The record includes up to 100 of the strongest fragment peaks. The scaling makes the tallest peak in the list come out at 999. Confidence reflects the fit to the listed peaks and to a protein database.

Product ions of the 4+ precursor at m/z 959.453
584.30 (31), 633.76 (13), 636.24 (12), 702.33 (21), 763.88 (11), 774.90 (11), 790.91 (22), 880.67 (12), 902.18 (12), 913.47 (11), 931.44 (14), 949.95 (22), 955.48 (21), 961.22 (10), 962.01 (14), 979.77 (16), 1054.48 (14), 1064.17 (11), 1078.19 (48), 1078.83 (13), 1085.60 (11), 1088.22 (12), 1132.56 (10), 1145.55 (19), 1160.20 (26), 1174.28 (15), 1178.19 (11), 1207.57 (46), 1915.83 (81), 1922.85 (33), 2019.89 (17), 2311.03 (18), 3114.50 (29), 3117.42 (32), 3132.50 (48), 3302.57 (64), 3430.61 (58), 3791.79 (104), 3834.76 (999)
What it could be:
* SQTSQAVTGGHTQIQAGSHTETVEQDRSQTVSHGGAR at M+1 | 25%
* SQTSQAVTGGHTQIQAGSHTETVEQ(deam)DRSQTVSHGGAR | 10%
* SQTSQAVTGGHTQIQAGSHTETVEQDRSQ(deam)TVSHGGAR | 10%
* none of these | 55%
Identified fragments, taking the likeliest candidate:
ion	m/z
y6	584.30
b7	702.33
b11	1054.48
b23-NH3^2+	1145.55
y30-H2O	3114.50
y30	3132.50
y32	3302.57
y33	3430.61

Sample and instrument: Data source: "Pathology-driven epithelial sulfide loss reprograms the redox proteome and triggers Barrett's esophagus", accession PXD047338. Source organism: Homo sapiens. Biopsies lysed in HEN buffer with NBF-Cl; persulfidated proteins enriched (dimedone-based switch) or total proteome after methanol/chloroform precipitation; trypsin digestion, HLB desalting; nanoLC C18 gradient, timsTOF Pro 2 PASEF DDA; PEAKS Online. Experimental condition: material: esophageal biopsy. Proteins were digested with trypsin. For these measurements the instrument was timsTOF Pro 2.